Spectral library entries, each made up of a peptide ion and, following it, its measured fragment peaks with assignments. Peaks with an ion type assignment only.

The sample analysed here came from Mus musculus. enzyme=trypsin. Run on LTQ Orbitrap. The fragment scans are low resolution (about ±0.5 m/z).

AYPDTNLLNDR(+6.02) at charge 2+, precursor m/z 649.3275
523.37 9 y4
532.39 100 y9 2+
640.53 6 prec-H2O 2+
851.71 2 y7
1063.68 9 y9
Estimated probability: 99%

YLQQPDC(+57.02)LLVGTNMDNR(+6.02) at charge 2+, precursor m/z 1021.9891
405.32 4 b3
533.39 10 b4
655.43 15 y5
745.45 4 b6
756.36 15 y6
795.43 12 y7-H2O
813.58 100 y7
819.99 7 y14 2+
875.22 11 y15-H2O 2+
883.96 14 y15 2+
888.42 5 b7-NH3
894.49 5 y8-H2O
912.65 38 y8
1001.52 4 b8-NH3
1131.51 23 b9
1138.77 5 y10
1212.72 8 b10-H2O
1230.59 61 b10
1287.74 6 b11
1298.89 12 y11
1370.77 6 b12-H2O
1388.79 9 b12
1413.90 4 y12
1492.78 6 y13-H2O
1502.70 4 b13
1510.93 96 y13
1621.95 6 y14-NH3
1633.79 4 b14
1638.92 12 y14
Estimated probability: 99%